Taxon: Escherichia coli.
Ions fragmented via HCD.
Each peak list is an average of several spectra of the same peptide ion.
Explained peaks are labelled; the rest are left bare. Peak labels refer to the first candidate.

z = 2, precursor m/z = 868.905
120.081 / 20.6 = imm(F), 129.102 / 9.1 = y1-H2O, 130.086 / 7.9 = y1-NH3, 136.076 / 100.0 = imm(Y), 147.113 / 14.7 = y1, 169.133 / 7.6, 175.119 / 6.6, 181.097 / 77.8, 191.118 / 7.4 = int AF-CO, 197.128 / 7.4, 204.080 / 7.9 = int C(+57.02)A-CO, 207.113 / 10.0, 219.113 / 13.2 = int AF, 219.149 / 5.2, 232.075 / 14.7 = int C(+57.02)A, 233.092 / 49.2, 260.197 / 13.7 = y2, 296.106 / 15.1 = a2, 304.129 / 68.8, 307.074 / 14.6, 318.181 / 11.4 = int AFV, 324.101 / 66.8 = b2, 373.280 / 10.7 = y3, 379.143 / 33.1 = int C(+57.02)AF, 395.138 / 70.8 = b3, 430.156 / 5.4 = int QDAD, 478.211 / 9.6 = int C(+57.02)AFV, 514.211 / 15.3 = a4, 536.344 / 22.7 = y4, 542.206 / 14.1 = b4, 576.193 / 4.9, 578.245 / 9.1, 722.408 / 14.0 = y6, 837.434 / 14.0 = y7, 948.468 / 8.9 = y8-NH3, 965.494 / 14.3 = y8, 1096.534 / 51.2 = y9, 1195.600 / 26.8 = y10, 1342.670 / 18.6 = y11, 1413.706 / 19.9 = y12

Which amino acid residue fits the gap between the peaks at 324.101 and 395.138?
The spacing comes out at 71.037. That corresponds to alanine (A), residue mass 71.037.

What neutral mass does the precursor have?
1735.795 Da, obtained as 2 × (m/z − 1.00728).

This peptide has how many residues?
Length: 14 residues.

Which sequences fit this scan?
YC(+57.02)AFVMQDADYLIK (near certain)

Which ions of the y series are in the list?
y1, y2, y3, y4, y6, y7, y8, y9, y10, y11 and y12.